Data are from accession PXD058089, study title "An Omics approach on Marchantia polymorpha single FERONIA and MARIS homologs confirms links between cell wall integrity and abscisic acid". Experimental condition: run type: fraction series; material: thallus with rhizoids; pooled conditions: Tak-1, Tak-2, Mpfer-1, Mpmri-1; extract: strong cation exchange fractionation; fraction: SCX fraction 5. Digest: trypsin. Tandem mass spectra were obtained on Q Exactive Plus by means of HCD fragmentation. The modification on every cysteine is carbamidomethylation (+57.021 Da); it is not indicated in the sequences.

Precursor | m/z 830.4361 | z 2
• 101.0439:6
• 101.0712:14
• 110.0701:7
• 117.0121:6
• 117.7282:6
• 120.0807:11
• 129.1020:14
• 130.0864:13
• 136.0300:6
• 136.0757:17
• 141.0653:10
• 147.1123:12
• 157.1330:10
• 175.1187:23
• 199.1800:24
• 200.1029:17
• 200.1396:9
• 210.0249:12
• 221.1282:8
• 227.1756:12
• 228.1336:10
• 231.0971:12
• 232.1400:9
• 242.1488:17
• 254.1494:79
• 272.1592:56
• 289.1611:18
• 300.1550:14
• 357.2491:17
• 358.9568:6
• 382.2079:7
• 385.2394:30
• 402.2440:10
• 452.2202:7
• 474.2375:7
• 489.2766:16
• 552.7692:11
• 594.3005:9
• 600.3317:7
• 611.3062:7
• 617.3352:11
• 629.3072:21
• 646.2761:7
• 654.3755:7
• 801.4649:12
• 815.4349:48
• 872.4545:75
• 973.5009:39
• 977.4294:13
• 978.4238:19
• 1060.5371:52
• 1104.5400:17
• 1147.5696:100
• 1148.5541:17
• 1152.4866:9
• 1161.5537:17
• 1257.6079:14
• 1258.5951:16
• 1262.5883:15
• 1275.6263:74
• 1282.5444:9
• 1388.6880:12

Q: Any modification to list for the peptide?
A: No modifications to list.

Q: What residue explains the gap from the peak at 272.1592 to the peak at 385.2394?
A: Between the peaks lies a gap of 113.0802, matching leucine or isoleucine (L/I), for which the residue mass is 113.0841.

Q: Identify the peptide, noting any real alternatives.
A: ASLIQSSTGPTGASLGGR
Match confidence: almost certain

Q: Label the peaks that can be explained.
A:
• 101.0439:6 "?"
• 101.0712:14 "immonium Q"
• 110.0701:7 "?"
• 117.0121:6 "?"
• 117.7282:6 "?"
• 120.0807:11 "?"
• 129.1020:14 "?"
• 130.0864:13 "?"
• 136.0300:6 "?"
• 136.0757:17 "?"
• 141.0653:10 "b2-H2O"
• 147.1123:12 "?"
• 157.1330:10 "?"
• 175.1187:23 "y1"
• 199.1800:24 "internal LI-CO"
• 200.1029:17 "?"
• 200.1396:9 "?"
• 210.0249:12 "?"
• 221.1282:8 "?"
• 227.1756:12 "internal LI"
• 228.1336:10 "internal LGG"
• 231.0971:12 "?"
• 232.1400:9 "y2"
• 242.1488:17 "internal IQ"
• 254.1494:79 "b3-H2O"
• 272.1592:56 "b3"
• 289.1611:18 "y3"
• 300.1550:14 "?"
• 357.2491:17 "a4"
• 358.9568:6 "?"
• 382.2079:7 "?"
• 385.2394:30 "b4"
• 402.2440:10 "y4"
• 452.2202:7 "?"
• 474.2375:7 "?"
• 489.2766:16 "y5"
• 552.7692:11 "?"
• 594.3005:9 "?"
• 600.3317:7 "b6"
• 611.3062:7 "?"
• 617.3352:11 "y7"
• 629.3072:21 "y14-H2O^2"
• 646.2761:7 "?"
• 654.3755:7 "?"
• 801.4649:12 "?"
• 815.4349:48 "y9"
• 872.4545:75 "y10"
• 973.5009:39 "y11"
• 977.4294:13 "?"
• 978.4238:19 "?"
• 1060.5371:52 "y12"
• 1104.5400:17 "?"
• 1147.5696:100 "y13"
• 1148.5541:17 "?"
• 1152.4866:9 "?"
• 1161.5537:17 "?"
• 1257.6079:14 "y14-H2O"
• 1258.5951:16 "y14-NH3"
• 1262.5883:15 "?"
• 1275.6263:74 "y14"
• 1282.5444:9 "?"
• 1388.6880:12 "?"

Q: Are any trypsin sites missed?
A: Zero.

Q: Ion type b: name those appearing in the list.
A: b3, b4 and b6.

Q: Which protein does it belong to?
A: Uncharacterized protein (Mp_7g09100, A0AAF6BXN2), residues 804 to 821; it is shared, with other genes numbering 1.

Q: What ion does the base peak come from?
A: The ion observed at m/z 1147.5696 is y13. It represents the last 13 residues (SSTGPTGASLGGR), charge 1+.